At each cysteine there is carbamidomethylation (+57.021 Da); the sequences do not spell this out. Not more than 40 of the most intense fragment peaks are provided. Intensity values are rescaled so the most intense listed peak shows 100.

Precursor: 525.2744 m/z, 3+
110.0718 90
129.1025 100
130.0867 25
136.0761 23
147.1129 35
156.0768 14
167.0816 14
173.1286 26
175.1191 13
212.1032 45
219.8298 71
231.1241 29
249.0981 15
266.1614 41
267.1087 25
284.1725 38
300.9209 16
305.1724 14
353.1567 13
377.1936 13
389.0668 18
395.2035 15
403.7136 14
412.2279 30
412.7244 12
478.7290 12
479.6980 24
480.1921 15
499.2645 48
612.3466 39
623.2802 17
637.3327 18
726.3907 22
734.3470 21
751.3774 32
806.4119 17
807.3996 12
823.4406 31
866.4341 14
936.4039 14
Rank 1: KHEEINPNISQHK, probability 0.99
Modified residues: none | Chemical formula: C67H108N22O22 | Error: +0.3 ppm | Explained intensity: 67% | Cleavages seen: 10 of 12 | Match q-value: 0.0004 | Protein: Uncharacterized protein (PF3D7_1418200, Q8ILR4) | Residues: 41-53 | Taxon: Plasmodium falciparum | Precursor neutral mass: 1572.801 Da
Labelled peaks:
| m/z | ion |
|---|---|
| 110.0718 | imm(H) |
| 129.1025 | y1-H2O |
| 130.0867 | y1-NH3 |
| 147.1129 | y1 |
| 212.1032 | int. NP |
| 249.0981 | int. HE-H2O |
| 266.1614 | b2 |
| 267.1087 | int. HE |
| 284.1725 | y2 |
| 353.1567 | int. SQH |
| 377.1936 | b3-H2O |
| 395.2035 | b3 |
| 403.7136 | y7-NH3^2+ |
| 412.2279 | y3 |
| 499.2645 | y4 |
| 612.3466 | y5 |
| 637.3327 | b5 |
| 726.3907 | y6 |
| 734.3470 | b6-NH3 |
| 751.3774 | b6 |
| 806.4119 | y7-NH3 |
| 823.4406 | y7 |

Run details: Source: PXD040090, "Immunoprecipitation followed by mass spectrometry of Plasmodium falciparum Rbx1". Sample species: Plasmodium falciparum 3D7. Experimental condition: treatment: Myc-Trap immunoprecipitation; extract: anti-Myc immunoprecipitate eluate. Peptides were generated by digestion with trypsin. Data were collected with HCD fragmentation on Q Exactive HF.